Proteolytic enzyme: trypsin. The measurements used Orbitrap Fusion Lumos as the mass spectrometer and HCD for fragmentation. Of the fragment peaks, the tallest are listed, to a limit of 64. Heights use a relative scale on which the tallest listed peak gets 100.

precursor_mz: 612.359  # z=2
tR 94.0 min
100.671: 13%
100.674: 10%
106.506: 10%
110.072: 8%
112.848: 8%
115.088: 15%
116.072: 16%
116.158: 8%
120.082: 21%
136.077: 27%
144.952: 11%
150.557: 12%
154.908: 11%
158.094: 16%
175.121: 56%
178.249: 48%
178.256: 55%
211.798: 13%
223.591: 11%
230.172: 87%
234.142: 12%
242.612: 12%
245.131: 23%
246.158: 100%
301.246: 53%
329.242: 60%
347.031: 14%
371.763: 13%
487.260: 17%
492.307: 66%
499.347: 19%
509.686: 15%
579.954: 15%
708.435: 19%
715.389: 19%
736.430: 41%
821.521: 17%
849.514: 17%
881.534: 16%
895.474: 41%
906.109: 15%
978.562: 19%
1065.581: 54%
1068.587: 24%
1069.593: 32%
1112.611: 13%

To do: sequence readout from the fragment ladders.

The precursor at m/z 612.359, charge 2+, has a neutral mass of 1222.703 Da.

Start at 19.018 (water plus a proton) and follow the y series from the C-terminus:
y1 175.121: +156.103 = R
y2 246.158: +71.037 = A
y(n) 895.474: +649.316 = a gap, not read here
Remaining mass between the last y ion and MH+: 328.24 = V with the terminal +229.16

Stepping through the b ions from the N-terminus, beginning from a proton (1.007):
b1 329.242: +328.235 = V with the terminal +229.16
b2 492.307: +163.065 = Y
b4 736.430: +244.123 = a gap that fits F + P, or L/I + M (order open)
b5 849.514: +113.084 = L/I
b6 978.562: +129.048 = E
Step from the last b ion to MH+ less water: 227.14 = a gap that fits A + R, or L/I + N, or Q + V (order open)

Partial sequence: (tmt)-VY<244.123>LEAR. L is written for L/I.

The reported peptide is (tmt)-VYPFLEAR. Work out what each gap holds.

PF accounts for the 244.123 gap (calc. 244.121).
The whole peptide comes to 1222.691 Da, against 1222.703 measured.

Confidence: 0.98
Fragment ions: y2 at 246.16, intact tag at 230.17, b2 at 492.31, b1 at 329.24, y1 at 175.12, a1 at 301.25, y7 at 895.47, b4 at 736.43, imm. Y at 136.08, internal-PF at 245.13, imm. F at 120.08, b6 at 978.56, y6-NH3 at 715.39, a4 at 708.44, a5 at 821.52, internal-PFLE at 487.26, b5 at 849.51, y1-NH3 at 158.09